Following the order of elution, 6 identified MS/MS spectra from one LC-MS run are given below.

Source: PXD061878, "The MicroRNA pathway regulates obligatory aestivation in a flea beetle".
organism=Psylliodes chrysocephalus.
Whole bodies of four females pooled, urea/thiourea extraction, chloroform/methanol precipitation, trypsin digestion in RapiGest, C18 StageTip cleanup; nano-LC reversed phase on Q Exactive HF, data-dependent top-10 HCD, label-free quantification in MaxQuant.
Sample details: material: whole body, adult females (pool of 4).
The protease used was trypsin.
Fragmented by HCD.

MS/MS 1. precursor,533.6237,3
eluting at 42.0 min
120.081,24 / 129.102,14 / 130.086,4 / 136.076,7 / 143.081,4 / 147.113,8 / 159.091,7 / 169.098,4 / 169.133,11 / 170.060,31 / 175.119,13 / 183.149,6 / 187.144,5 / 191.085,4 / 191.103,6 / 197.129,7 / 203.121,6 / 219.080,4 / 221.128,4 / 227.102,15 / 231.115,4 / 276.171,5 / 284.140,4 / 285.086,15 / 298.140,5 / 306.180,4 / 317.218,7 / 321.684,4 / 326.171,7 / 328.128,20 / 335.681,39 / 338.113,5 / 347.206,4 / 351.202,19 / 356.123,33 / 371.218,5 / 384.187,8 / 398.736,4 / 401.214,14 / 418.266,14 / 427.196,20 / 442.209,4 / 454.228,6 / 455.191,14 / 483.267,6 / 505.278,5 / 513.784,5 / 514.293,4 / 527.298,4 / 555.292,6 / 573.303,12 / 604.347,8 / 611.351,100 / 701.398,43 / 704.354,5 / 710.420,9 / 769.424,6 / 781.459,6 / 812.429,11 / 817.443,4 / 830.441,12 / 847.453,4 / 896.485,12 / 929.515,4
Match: FKAPEPVEPWTGIK (confidence 0.99)
Interpreted peaks: 701.398 (y6); 335.681 (b6²⁺); 120.081 (imm(F)); 351.202 (y6²⁺); 418.266 (y4); 129.102 (y1-H2O); 573.303 (b5); 830.441 (y7); 812.429 (y7-H2O); 604.347 (y5); 147.113 (y1); 317.218 (y3); 326.171 (int EPV); 159.091 (imm(W)); 769.424 (b7); 555.292 (b5-H2O); 276.171 (b2); 298.140 (int APE); 513.784 (y9²⁺); 442.209 (int PWTG); 929.515 (y8); 130.086 (y1-NH3); 347.206 (b3)

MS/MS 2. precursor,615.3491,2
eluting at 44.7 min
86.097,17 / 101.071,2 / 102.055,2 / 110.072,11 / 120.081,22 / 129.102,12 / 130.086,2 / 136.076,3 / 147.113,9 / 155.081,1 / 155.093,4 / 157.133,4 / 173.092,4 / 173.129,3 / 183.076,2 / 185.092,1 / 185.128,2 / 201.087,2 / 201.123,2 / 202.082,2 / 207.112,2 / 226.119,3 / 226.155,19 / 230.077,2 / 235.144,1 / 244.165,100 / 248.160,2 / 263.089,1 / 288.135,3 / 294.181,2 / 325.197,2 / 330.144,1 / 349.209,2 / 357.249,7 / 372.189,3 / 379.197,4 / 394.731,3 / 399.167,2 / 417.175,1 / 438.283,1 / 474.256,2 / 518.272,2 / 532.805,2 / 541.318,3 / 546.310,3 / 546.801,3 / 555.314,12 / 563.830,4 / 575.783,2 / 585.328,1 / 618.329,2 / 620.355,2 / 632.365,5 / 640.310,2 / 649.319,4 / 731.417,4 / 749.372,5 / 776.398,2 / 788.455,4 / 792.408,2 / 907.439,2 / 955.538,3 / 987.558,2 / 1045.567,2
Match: ALSNILTC(cam)PIK (confidence 0.85); else ALSNILTC(cam)IPK (confidence 0.10)
These differ by one swap of neighbours.
Interpreted peaks, assuming the first: 244.165 (a3); 86.097 (imm(L/I)); 129.102 (y1-H2O); 147.113 (y1); 357.249 (y3); 157.133 (a2); 731.417 (y6); 173.129 (int LS-CO); 185.128 (b2); 130.086 (y1-NH3); 618.329 (y5); 202.082 (int SN); 1045.567 (y9); 201.123 (int LS)

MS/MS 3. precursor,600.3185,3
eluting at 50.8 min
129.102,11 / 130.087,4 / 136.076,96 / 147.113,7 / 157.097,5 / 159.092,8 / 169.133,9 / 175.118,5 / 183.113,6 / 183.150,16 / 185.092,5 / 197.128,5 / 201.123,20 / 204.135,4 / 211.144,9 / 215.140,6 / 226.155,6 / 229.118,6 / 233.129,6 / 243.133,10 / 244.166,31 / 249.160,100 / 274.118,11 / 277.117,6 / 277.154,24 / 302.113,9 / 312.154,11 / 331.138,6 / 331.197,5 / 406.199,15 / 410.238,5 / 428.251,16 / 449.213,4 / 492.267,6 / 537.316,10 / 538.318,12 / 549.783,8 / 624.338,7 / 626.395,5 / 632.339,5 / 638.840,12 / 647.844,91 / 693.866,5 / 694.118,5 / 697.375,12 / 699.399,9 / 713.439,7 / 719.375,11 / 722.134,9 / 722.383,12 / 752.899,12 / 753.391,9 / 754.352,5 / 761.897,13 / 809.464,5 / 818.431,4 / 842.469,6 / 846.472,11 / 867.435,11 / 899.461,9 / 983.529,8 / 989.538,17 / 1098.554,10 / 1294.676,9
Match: YIEVPVDHFSALPSPK (confidence 0.99)
Interpreted peaks: 249.160 (a2); 136.076 (imm(Y)); 647.844 (y12²⁺); 244.166 (y2); 277.154 (b2); 201.123 (int EV-CO); 428.251 (y4); 183.150 (int LP-CO); 406.199 (b3); 761.897 (y14²⁺); 638.840 (y12-H2O²⁺); 697.375 (y13²⁺); 752.899 (y14-H2O²⁺); 129.102 (y1-H2O); 846.472 (y8); 312.154 (int PVD); 243.133 (int IE); 1098.554 (y10); 169.133 (int VP-CO); 211.144 (int LP); 1294.676 (y12); 753.391 (y14-NH3²⁺); 699.399 (y7); 549.783 (y10²⁺); 983.529 (y9); 147.113 (y1); 215.140 (int IE-CO); 492.267 (y9²⁺); 229.118 (int EV); 226.155 (y2-H2O); 410.238 (y4-H2O); 331.197 (y3); 197.128 (int VP); 185.092 (int PS); 157.097 (y3-H2O²⁺); 130.087 (y1-NH3); 449.213 (int PVDH); 818.431 (y15²⁺)

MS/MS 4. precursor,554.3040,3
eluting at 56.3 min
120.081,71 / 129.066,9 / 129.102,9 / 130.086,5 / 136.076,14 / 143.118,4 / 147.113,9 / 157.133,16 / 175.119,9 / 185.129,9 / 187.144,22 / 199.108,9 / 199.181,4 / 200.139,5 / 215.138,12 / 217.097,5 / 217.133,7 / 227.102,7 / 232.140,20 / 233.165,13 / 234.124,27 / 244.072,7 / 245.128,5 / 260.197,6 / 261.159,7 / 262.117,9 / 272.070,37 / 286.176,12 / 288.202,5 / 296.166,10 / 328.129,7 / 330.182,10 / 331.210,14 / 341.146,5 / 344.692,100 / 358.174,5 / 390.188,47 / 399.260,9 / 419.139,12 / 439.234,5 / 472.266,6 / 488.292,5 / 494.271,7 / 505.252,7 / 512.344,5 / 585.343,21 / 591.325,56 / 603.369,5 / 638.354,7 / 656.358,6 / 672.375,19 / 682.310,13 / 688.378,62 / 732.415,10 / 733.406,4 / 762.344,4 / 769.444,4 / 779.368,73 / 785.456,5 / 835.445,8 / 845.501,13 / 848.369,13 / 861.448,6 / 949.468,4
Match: TIAIIAEGIPENYTR (confidence 0.99)
Interpreted peaks: 779.368 (y6); 390.188 (y6²⁺); 187.144 (a2); 136.076 (imm(Y)); 682.310 (y5); 286.176 (b3); 215.138 (b2); 399.260 (b4); 175.119 (y1); 439.234 (y3); 512.344 (b5); 341.146 (int PEN); 949.468 (y8); 769.444 (b8); 762.344 (y6-NH3)

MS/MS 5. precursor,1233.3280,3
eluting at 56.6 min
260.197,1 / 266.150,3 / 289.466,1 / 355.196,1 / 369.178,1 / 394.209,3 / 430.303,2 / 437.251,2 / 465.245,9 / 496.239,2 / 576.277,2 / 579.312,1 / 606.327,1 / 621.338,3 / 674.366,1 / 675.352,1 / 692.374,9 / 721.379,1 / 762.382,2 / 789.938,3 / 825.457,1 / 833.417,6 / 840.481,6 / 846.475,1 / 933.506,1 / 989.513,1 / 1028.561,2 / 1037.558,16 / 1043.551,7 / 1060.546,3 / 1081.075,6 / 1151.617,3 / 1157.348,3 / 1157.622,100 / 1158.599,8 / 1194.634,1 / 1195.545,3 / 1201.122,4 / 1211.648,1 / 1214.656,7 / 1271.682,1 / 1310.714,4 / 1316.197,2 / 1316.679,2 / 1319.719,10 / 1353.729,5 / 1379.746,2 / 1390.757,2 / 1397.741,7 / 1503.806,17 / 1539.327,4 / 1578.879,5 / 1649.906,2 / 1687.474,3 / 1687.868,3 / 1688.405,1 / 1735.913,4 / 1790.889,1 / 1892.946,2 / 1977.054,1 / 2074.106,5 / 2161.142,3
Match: VQPPAQAPEAAPLPAVSPPTEAPKPVESTPPSEGLIK (confidence 0.99)
Interpreted peaks: 1157.622 (y35³⁺); 1503.806 (y30²⁺); 1037.558 (y20²⁺); 1319.719 (y26²⁺); 465.245 (int PPAQA); 692.374 (b7); 1214.656 (y24²⁺); 840.481 (y8); 1081.075 (y21²⁺); 2074.106 (y20); 1578.879 (y15); 1353.729 (y13); 1735.913 (y35²⁺); 1539.327 (y31²⁺); 1310.714 (y26-H2O²⁺); 394.209 (int QPPA); 789.938 (y15²⁺); 621.338 (b6); 1060.546 (b11); 266.150 (int PPA); 2161.142 (y21); 430.303 (y4); 1390.757 (y28²⁺); 496.239 (int PPTEA); 1028.561 (y10); 1649.906 (y16); 675.352 (b7-NH3); 825.457 (y16²⁺); 989.513 (b10); 355.196 (int PAVS); 674.366 (b7-H2O); 260.197 (y2); 579.312 (y11²⁺); 369.178 (int APEA); 1977.054 (y19)

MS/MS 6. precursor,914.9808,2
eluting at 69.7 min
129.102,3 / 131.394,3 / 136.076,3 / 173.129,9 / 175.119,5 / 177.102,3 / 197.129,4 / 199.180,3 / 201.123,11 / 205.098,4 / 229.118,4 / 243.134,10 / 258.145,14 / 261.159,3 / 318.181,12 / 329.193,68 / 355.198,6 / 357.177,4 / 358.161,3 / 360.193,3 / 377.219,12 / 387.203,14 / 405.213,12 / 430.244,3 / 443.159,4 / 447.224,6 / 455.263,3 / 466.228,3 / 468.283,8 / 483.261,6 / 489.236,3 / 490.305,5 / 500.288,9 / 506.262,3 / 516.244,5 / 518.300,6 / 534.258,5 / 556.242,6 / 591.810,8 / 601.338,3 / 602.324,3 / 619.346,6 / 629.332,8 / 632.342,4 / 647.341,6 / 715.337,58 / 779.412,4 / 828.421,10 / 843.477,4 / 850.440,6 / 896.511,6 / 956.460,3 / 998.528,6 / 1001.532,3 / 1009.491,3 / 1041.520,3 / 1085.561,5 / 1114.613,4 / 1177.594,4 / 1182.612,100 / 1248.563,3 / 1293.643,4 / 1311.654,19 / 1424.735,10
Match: SIGFLEPSGLIPSSDPGR (confidence 0.90)
Interpreted peaks: 1182.612 (y12); 329.193 (y3); 715.337 (y7); 1311.654 (y13); 387.203 (b4-H2O); 258.145 (b3); 377.219 (a4); 318.181 (int IGF); 405.213 (b4); 201.123 (b2); 1424.735 (y14); 243.134 (int LE); 828.421 (y8); 500.288 (b5-H2O); 173.129 (a2); 629.332 (b6-H2O); 591.810 (y12²⁺); 468.283 (int PSGLI); 447.224 (int GFLE); 355.198 (int PSGL); 518.300 (b5); 647.341 (b6); 619.346 (a6); 998.528 (y10); 175.119 (y1); 490.305 (a5); 1085.561 (y11); 205.098 (int GF); 1293.643 (y13-H2O); 1114.613 (b11); 1001.532 (b10); 261.159 (int FL); 177.102 (int GF-CO)